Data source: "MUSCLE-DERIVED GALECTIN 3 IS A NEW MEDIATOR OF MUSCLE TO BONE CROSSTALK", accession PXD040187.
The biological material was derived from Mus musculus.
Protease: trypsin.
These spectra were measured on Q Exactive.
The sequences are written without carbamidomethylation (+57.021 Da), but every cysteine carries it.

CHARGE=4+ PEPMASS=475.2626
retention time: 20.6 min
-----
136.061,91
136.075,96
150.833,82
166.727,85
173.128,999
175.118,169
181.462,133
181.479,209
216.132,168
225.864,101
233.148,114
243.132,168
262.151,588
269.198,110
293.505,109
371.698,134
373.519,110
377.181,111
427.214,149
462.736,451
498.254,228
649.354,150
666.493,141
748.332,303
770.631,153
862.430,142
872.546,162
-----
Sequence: SGVRSTHQAAVVSKIDSR, 90%
Mods: none
Monoisotopic mass: 1897.0130 Da
Intensity explained: 34%
Cleavages seen: 6 of 17
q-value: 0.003
Protein match: Caldesmon 1 (Cald1, E9QA15)
Taxon: Mus musculus
Measured neutral mass: 1897.021 Da
Order not shown by the fragments: S1-Q8, V11-I15
Ions assigned:
- 175.118: y1
- 216.132: a3
- 262.151: y2
- 377.181: y3
- 427.214: b8++
- 462.736: b9++
- 498.254: b10++